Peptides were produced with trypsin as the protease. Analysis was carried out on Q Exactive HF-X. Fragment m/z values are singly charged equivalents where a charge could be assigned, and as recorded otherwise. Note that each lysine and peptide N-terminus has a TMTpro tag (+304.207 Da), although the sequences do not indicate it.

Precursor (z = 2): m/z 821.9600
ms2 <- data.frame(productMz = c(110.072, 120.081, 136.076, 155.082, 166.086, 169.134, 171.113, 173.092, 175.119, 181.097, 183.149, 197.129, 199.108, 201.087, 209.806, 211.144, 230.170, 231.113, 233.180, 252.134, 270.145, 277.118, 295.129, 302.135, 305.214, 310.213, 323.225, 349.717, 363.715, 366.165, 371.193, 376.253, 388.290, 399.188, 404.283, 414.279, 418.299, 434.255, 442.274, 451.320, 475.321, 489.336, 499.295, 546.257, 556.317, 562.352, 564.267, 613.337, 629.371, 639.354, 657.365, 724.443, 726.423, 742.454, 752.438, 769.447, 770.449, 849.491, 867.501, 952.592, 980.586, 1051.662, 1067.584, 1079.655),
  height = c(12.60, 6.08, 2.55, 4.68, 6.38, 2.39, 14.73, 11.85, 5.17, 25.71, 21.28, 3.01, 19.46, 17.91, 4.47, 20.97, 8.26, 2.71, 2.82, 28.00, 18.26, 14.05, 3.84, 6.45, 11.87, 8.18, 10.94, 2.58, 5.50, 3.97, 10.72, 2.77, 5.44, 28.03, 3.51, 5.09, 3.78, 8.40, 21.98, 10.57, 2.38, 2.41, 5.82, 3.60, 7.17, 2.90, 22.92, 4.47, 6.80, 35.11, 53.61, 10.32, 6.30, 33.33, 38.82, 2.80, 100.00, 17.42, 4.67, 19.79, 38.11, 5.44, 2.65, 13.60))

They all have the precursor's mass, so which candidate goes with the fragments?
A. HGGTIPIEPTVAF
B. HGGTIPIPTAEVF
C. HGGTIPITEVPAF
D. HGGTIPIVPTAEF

Option D. b and y ions matched: 9 for A, 9 for B, 9 for C and 13 for D.

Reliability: very strong
What each peak is: H immonium 110.07, F immonium 120.08, internal-TA-H2O 155.08, y1 166.09, internal-VP-CO 169.13, internal-PT-CO 171.11, internal-TA 173.09, internal-PT-H2O 181.10, internal-IP-CO 183.15, internal-VP 197.13, internal-PT 199.11, internal-AE 201.09, internal-IP 211.14, internal-PTA-H2O 252.13, internal-PTA 270.15, y2-H2O 277.12, y2 295.13, internal-TAE 302.14, tag ion 305.21, internal-PIV 310.21, y3 366.17, internal-PTAE 399.19, a1 414.28, b6++ 434.26, b1 442.27, b2 499.30, y5-H2O 546.26, b3 556.32, y5 564.27, a4 629.37, b4-H2O 639.35, b4 657.37, a5 742.45, b5-H2O 752.44, b5 770.45, b6-H2O 849.49, b6 867.50, a7 952.59, b7 980.59, a8 1051.66, b8 1079.66